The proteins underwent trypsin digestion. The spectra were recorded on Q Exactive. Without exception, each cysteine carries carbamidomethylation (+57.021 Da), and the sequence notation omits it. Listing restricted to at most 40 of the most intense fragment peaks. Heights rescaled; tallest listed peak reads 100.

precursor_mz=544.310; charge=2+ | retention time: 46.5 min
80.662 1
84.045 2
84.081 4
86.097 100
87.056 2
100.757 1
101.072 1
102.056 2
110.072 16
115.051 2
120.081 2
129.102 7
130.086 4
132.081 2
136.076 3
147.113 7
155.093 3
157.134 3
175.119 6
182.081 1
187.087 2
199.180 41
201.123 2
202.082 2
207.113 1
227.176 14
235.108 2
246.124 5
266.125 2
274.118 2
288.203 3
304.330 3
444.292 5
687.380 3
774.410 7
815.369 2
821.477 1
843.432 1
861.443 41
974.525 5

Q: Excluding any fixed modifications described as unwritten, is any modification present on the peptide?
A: No, none to report.

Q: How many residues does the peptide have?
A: Its length is 10 residues.

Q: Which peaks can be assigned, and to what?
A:
175.12,y1
288.20,y2
444.29,y4
687.38,y6
774.41,y7
861.44,y8
974.53,y9
227.18,b2
843.43,y8-H2O
199.18,a2
201.12,internal-LS
202.08,internal-SN
84.05,imm(E-H2O)
86.10,imm(L/I)
87.06,imm(N)
102.06,imm(E)

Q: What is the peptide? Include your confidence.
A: ILSSNEGVLR
Estimated probability: 0.99